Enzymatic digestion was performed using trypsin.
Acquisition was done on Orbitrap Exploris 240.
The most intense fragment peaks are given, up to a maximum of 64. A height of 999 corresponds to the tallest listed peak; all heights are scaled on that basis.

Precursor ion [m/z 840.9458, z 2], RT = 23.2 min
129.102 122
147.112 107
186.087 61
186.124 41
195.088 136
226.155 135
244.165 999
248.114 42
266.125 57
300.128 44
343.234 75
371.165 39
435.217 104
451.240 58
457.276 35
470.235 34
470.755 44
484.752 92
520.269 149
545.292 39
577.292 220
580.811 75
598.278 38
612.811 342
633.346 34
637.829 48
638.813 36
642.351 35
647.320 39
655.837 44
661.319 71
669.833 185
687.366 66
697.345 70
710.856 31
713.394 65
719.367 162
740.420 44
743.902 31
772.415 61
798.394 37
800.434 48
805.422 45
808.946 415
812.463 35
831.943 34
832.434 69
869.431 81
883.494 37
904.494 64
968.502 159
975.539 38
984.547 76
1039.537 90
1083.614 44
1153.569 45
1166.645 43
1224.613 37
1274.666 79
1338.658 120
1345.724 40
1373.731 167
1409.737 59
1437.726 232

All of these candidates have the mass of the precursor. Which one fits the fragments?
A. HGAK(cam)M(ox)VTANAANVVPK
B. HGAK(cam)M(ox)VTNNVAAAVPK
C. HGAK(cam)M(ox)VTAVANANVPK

C: HGAK(cam)M(ox)VTAVANANVPK. b and y ions matched in the spectrum: 21 for A, 18 for B and 32 for C.

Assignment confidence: 0.90
Fragment annotation:
129.102  y1-H2O
147.112  y1
186.087  internal AN
195.088  b2
226.155  y2-H2O
244.165  y2
248.114  b3-H2O
266.125  b3
300.128  internal NAN
343.234  y3
371.165  internal ANAN
435.217  b8++
451.240  b4
457.276  y4
484.752  b9++
520.269  b10++
577.292  b11++
598.278  b5
612.811  b12++
633.346  b6-CH4SO
642.351  y6
661.319  b13-NH3++
669.833  b13++
697.345  b6
710.856  b14-NH3++
713.394  y7
719.367  b14++
740.420  y15-CH4SO++
743.902  y14++
772.415  y15++
798.394  b7
808.946  parent-CH4SO++
812.463  y8
831.943  parent-H2O++
832.434  parent-NH3++
869.431  b8
883.494  y9
904.494  b9-CH4SO
968.502  b9
975.539  b10-CH4SO
984.547  y10
1039.537  b10
1083.614  y11
1153.569  b11
1166.645  y12-CH4SO
1224.613  b12
1274.666  b13-CH4SO
1338.658  b13
1373.731  b14-CH4SO
1409.737  a14
1437.726  b14